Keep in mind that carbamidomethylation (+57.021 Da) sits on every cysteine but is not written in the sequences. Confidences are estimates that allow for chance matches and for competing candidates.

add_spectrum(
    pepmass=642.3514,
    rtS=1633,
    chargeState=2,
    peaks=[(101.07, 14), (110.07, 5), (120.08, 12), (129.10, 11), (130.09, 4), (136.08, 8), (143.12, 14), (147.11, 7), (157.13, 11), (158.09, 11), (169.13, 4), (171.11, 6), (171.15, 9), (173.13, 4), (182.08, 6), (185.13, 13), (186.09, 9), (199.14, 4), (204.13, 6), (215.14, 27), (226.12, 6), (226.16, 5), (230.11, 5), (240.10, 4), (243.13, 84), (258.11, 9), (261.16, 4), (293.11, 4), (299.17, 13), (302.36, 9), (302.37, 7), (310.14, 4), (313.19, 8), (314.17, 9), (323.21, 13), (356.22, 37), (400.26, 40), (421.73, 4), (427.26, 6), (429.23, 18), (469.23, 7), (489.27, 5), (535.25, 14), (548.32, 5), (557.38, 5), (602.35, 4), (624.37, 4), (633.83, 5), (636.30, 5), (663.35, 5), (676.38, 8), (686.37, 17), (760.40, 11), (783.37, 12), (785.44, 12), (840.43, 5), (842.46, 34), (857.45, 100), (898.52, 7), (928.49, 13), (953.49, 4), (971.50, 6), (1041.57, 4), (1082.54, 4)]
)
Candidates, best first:
1) IELAPPKPQQY - 99%
Theoretical neutral mass: 1282.6921 Da
Precursor mass error: -3.0 ppm
Intensity explained: 56%
Backbone bonds with an ion: 8 of 10
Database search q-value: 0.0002
Observed mass: 1282.688 Da
Cleavage: one end was not made by the enzyme
Residues whose order the peaks leave open: I1-E2, P8-Q9
Explained peaks:
ion	m/z
y7	857.45
b2	243.13
b3	356.22
a2	215.14
y7 2+	429.23
y4	535.25
imm Q	101.07
int. PPK	323.21
y8	928.49
int. LA	185.13
int. LA-CO	157.13
y6	760.40
int. ELA	314.17
int. PPKPQQ	676.38
imm Y	136.08
int. PQ	226.12
b4	427.26
y1	182.08
y5	663.35
y7-NH3	840.43
int. PPKPQ	548.32
int. PK	226.16
y9	1041.57
y2-NH3	293.11
y2	310.14

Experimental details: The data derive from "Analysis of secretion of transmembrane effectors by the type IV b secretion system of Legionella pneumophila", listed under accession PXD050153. Taxon: Legionella pneumophila. For digestion, trypsin was used. Precursors were fragmented using HCD; instrument: Q Exactive.